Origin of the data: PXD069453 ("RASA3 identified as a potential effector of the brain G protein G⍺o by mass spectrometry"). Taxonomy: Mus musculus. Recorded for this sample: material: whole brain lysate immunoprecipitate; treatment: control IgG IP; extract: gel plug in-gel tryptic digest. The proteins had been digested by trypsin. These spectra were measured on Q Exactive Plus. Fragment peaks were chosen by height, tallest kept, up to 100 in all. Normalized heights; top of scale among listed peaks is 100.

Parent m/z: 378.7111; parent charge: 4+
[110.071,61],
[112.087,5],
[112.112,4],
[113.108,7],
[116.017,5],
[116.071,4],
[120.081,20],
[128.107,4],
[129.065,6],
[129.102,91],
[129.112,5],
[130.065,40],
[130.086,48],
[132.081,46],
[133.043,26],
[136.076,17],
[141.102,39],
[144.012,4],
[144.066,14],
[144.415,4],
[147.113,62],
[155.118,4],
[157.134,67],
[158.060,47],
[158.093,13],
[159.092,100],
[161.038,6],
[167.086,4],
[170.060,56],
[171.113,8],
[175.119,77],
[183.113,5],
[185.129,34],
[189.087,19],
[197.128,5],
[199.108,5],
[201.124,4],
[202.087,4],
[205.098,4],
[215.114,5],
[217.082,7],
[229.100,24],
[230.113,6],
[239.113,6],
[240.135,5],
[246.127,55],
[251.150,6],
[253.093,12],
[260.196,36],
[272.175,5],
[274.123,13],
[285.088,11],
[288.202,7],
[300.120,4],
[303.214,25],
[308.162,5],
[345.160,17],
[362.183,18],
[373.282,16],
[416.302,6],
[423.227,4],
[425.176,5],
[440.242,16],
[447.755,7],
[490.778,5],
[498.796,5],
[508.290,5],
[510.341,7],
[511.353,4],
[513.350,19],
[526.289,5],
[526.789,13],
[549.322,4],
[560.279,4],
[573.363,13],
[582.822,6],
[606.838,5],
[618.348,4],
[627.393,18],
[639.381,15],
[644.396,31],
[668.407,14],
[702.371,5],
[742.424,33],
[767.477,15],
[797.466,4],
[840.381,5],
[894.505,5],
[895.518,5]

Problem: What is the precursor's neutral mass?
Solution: Computed: 1510.815 Da. Method: (m/z − 1.00728) × 4.

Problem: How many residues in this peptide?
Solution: Length: 12 residues.

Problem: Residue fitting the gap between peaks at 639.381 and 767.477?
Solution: The peaks are 128.096 apart, matching lysine (K) with residue mass 128.095.

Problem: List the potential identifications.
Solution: IWDTTQKEHLLK (very high)

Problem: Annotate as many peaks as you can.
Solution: y1 147.113, y2 260.196, y3 373.282, y4 510.341, y5 639.381, y6 767.477, y8 2+ 498.796, y9 2+ 549.322, y10 2+ 606.838, y1-H2O 129.102, y1-NH3 130.086, a2 272.175, int. KEHL 508.290, imm H 110.071, imm W 159.092
Likely interfering peptide: C[+57.0215]LALATHDNPLKR (4+), giving y1 175.119, b2 274.123, y2 303.214, b3 345.160, y3 416.302, y4 513.350, y5 627.393, y6 742.424